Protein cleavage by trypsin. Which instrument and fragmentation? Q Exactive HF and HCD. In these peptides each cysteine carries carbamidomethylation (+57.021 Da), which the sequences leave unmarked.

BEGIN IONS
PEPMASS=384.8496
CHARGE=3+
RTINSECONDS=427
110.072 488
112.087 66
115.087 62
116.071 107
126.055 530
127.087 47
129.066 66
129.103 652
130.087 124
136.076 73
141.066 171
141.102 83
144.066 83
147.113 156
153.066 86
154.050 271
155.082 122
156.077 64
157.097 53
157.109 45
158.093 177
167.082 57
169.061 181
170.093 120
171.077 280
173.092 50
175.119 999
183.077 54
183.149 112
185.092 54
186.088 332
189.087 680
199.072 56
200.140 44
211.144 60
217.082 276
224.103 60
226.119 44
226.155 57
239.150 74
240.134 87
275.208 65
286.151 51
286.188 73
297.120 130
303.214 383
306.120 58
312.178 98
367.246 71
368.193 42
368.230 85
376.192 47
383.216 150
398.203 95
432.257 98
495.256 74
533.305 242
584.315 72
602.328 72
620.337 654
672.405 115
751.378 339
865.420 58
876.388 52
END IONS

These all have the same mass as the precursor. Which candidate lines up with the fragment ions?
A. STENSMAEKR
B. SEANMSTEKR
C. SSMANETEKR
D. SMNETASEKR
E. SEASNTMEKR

Best fit: B
Matched b and y ions per candidate: 4 for A, 9 for B, 4 for C, 3 for D and 5 for E.

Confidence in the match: confident, 99%
Annotation: 175.119 is y1 | 303.214 is y2 | 432.257 is y3 | 533.305 is y4 | 620.337 is y5 | 751.378 is y6 | 376.192 is y6 2+ | 865.420 is y7 | 217.082 is b2 | 157.109 is y1-H2O | 158.093 is y1-NH3 | 286.188 is y2-NH3 | 602.328 is y5-H2O | 199.072 is b2-H2O | 189.087 is a2 | 186.088 is int(AN) | 112.087 is immonium R-NH3